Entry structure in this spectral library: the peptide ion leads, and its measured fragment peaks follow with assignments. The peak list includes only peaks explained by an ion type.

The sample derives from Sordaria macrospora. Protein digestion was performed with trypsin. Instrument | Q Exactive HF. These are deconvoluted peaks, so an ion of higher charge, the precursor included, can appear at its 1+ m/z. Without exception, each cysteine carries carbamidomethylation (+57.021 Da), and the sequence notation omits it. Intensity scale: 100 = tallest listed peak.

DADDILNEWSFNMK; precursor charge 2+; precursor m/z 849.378
m/z 120.081 intensiteit 13 <Imm-F>
m/z 129.103 intensiteit 16 <y1-H2O+>
m/z 147.113 intensiteit 21 <y1+>
m/z 159.077 intensiteit 37 <a2+>
m/z 187.072 intensiteit 52 <b2+>
m/z 201.124 intensiteit 20 <int. DI-CO>
m/z 229.118 intensiteit 14 <int. DI>
m/z 278.153 intensiteit 13 <y2+>
m/z 302.099 intensiteit 43 <b3+>
m/z 344.146 intensiteit 13 <int. DDI>
m/z 392.197 intensiteit 31 <y3+>
m/z 417.126 intensiteit 100 <b4+>
m/z 502.216 intensiteit 26 <a5+>
m/z 530.209 intensiteit 29 <b5+>
m/z 539.266 intensiteit 24 <y4+>
m/z 812.377 intensiteit 40 <y6+>
m/z 941.420 intensiteit 18 <y7+>
m/z 1038.438 intensiteit 12 <y8-NH3+>
m/z 1055.462 intensiteit 59 <y8+>
m/z 1151.521 intensiteit 19 <y9-NH3+>
m/z 1168.549 intensiteit 76 <y9+>
How sure: very strong, 99%

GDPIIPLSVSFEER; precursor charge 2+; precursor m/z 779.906
m/z 120.081 intensiteit 2 <Imm-F>
m/z 175.120 intensiteit 5 <y1+>
m/z 183.150 intensiteit 22 <int. PI-CO>
m/z 199.181 intensiteit 8 <int. II-CO>
m/z 211.145 intensiteit 23 <int. PI>
m/z 227.176 intensiteit 7 <int. II>
m/z 270.109 intensiteit 21 <b3+>
m/z 298.175 intensiteit 2 <int. PLS>
m/z 304.162 intensiteit 3 <y2+>
m/z 324.229 intensiteit 6 <int. PII>
m/z 355.198 intensiteit 14 <a4+>
m/z 383.193 intensiteit 20 <b4+>
m/z 468.284 intensiteit 3 <a5+>
m/z 496.278 intensiteit 15 <b5+>
m/z 667.306 intensiteit 4 <y5+>
m/z 853.407 intensiteit 7 <y7+>
m/z 966.488 intensiteit 3 <y8+>
m/z 1063.544 intensiteit 100 <y9+>
m/z 1176.629 intensiteit 11 <y10+>
How sure: very strong, 99%

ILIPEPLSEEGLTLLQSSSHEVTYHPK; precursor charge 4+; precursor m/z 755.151
m/z 211.145 intensiteit 13 <int. IP>
m/z 227.103 intensiteit 26 <int. PE>
m/z 227.176 intensiteit 90 <b2+>
m/z 244.166 intensiteit 44 <y2+>
m/z 340.260 intensiteit 17 <b3+>
m/z 381.223 intensiteit 10 <y3+>
m/z 437.243 intensiteit 15 <int. IPEP>
m/z 556.261 intensiteit 11 <int. PLSEE>
m/z 645.338 intensiteit 16 <y5+>
m/z 744.408 intensiteit 11 <y6+>
m/z 873.453 intensiteit 11 <y7+>
m/z 920.480 intensiteit 14 <y16++>
m/z 1010.509 intensiteit 25 <y8+>
m/z 1097.531 intensiteit 10 <y9+>
m/z 1121.563 intensiteit 15 <y20++>
m/z 1178.624 intensiteit 16 <b11+>
m/z 1184.575 intensiteit 11 <y10+>
m/z 1271.602 intensiteit 57 <y11+>
m/z 1382.642 intensiteit 40 <y12-NH3+>
m/z 1399.662 intensiteit 33 <y12+>
m/z 1512.745 intensiteit 90 <y13+>
m/z 1625.831 intensiteit 45 <y14+>
m/z 1708.852 intensiteit 12 <y15-H2O+>
m/z 1726.880 intensiteit 84 <y15+>
m/z 1896.983 intensiteit 48 <y17+>
m/z 2008.002 intensiteit 9 <y18-H2O+>
m/z 2026.029 intensiteit 26 <y18+>
m/z 2155.067 intensiteit 13 <y19+>
m/z 2224.078 intensiteit 13 <y20-H2O+>
m/z 2434.228 intensiteit 25 <y22-H2O+>
m/z 2452.241 intensiteit 100 <y22+>
m/z 2791.430 intensiteit 10 <y25+>
How sure: very strong, 99%